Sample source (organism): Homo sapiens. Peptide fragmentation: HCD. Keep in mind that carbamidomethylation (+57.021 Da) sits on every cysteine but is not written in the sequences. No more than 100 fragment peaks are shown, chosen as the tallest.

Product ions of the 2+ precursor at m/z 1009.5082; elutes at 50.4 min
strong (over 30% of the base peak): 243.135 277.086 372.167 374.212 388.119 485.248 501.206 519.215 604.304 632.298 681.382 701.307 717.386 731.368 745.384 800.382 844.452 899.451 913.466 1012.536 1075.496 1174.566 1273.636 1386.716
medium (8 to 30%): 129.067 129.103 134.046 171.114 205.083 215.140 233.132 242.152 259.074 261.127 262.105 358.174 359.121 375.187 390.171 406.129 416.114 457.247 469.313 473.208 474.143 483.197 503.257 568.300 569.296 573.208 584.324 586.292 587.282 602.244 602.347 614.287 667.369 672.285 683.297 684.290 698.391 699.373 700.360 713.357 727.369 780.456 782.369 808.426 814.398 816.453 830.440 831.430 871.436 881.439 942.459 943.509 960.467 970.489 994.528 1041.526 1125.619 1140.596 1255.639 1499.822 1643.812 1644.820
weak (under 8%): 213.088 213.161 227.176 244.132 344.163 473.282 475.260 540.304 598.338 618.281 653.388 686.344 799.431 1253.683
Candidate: LEEM[+15.9949]LIVVDENDKVIGAD
Estimated probability: 98%
Modified residues: oxidation on M4; Monoisotopic mass: 2016.9925 Da; Matched intensity: 63%; From protein: Isopentenyl-diphosphate delta-isomerase 2 (IDI2, Q9BXS1); Position in protein: 17-34; Taxon: Homo sapiens; Residues the ladder does not order: L1-E2, E3-M4, K13-V14
Explained peaks:
- 134.05: y1
- 205.08: y2
- 262.11: y3
- 375.19: y4
- 602.35: y6
- 717.39: y7
- 831.43: y8
- 960.47: y9
- 1075.50: y10
- 1174.57: y11
- 1273.64: y12
- 1386.72: y13
- 243.14: b2
- 519.22: b4
- 632.30: b5
- 745.38: b6
- 844.45: b7
- 1643.81: b14
- 699.37: y7-H2O
- 700.36: y7-NH3
- 814.40: y8-NH3
- 942.46: y9-H2O
- 501.21: b4-H2O
- 568.30: b5-CH4SO
- 614.29: b5-H2O
- 681.38: b6-CH4SO
- 727.37: b6-H2O
- 780.46: b7-CH4SO
- 215.14: a2
- 604.30: a5
- 816.45: a7
- 129.07: internal GA
- 171.11: internal IG
- 213.16: internal IV
- 227.18: internal LI
- 233.13: internal M[+15.9949]L-CO
- 242.15: internal IGA
- 244.13: internal DK
- 259.07: internal EM[+15.9949]-H2O
- 261.13: internal M[+15.9949]L
- 277.09: internal EM[+15.9949]
- 358.17: internal NDK
- 359.12: internal DEN
- 374.21: internal M[+15.9949]LI
- 388.12: internal EEM[+15.9949]-H2O
- 390.17: internal EM[+15.9949]L
- 406.13: internal EEM[+15.9949]
- 473.28: internal M[+15.9949]LIV
- 503.26: internal EM[+15.9949]LI
- 1644.82: b14+i